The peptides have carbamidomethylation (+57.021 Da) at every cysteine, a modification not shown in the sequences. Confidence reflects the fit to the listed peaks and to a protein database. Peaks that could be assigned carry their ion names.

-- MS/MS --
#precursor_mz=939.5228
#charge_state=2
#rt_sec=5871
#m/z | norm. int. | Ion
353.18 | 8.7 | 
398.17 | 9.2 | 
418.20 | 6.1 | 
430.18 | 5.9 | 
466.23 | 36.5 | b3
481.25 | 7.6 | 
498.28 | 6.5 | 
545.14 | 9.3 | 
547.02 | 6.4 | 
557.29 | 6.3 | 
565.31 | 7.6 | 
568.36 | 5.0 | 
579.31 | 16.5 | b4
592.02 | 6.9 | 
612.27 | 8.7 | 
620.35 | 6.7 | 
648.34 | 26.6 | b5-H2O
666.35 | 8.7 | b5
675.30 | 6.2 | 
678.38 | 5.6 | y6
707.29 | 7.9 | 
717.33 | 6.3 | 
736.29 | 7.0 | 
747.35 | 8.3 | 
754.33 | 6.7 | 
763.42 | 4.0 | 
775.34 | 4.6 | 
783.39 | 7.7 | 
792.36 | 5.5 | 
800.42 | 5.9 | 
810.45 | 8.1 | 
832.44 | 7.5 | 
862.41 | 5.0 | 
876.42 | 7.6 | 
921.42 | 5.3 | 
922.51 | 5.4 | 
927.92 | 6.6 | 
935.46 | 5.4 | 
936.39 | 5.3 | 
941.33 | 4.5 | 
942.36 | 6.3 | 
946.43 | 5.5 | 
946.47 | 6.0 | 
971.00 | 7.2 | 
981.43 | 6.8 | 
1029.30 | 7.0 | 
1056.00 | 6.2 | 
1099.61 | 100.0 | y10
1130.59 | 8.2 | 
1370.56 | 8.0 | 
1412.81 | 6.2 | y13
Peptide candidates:
* (+42.01)-LFYLSIPPNIFVDAVK	40%
* another sequence or form	60%
Measured neutral mass: 1877.031 Da

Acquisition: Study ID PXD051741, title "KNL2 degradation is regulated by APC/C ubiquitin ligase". The sample was taken from Arabidopsis thaliana. Conditions of this sample: extract: IgG bead affinity purification, in-gel tryptic digest. Digestion enzyme: trypsin. Acquisition was done on maXis.